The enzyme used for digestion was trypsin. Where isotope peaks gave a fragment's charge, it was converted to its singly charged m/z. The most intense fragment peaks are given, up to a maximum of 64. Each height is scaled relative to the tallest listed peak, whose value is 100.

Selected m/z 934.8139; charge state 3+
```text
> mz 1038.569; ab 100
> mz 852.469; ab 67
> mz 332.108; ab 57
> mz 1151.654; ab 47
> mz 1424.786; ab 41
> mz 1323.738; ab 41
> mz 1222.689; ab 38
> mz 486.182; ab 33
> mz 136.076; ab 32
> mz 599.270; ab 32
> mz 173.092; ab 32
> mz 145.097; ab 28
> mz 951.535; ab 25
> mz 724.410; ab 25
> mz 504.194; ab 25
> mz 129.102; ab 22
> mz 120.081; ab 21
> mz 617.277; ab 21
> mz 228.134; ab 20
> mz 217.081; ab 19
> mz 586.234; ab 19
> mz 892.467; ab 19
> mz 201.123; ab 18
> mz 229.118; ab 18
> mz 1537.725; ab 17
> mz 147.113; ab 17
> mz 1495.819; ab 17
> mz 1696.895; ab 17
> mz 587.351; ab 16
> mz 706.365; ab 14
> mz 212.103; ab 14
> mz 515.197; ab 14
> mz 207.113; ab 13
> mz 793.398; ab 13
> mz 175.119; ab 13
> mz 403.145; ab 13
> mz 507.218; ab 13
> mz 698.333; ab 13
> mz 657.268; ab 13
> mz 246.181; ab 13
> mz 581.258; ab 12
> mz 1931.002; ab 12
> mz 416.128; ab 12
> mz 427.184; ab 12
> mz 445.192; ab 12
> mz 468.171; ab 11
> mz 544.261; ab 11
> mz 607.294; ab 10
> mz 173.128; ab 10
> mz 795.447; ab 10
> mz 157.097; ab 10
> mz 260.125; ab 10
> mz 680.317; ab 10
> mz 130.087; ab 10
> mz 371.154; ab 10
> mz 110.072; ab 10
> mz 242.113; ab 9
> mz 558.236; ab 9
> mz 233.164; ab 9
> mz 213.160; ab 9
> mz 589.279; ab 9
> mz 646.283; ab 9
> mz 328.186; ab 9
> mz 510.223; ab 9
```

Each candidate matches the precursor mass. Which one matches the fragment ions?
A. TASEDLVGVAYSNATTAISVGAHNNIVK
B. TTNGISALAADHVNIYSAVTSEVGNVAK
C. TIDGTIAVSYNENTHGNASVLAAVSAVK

Answer: A
Matched b and y ion counts: 19 for A, 2 for B and 4 for C.

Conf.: 99%
Marked peaks: immonium H (110.07) | y1-H2O (129.10) | y1-NH3 (130.09) | immonium Y (136.08) | a2 (145.10) | y1 (147.11) | int(VG) (157.10) | b2 (173.09) | int(IS-CO) (173.13) | int(IS) (201.12) | int(LV) (213.16) | int(SE) (217.08) | int(NI) (228.13) | int(DL) (229.12) | b3-H2O (242.11) | y2 (246.18) | b3 (260.13) | int(DLV) (328.19) | int(SED) (332.11) | b4-H2O (371.15) | int(ASED) (403.15) | int(SEDL) (445.19) | b5-H2O (486.18) | b5 (504.19) | y5 (587.35) | a6 (589.28) | b6-H2O (599.27) | b6 (617.28) | b7-H2O (698.33) | y6 (724.41) | y7 (795.45) | y8 (852.47) | y9 (951.54) | y10 (1038.57) | y11 (1151.65) | y12 (1222.69) | y13 (1323.74) | y14 (1424.79) | y15 (1495.82) | y17 (1696.90) | y19 (1931.00)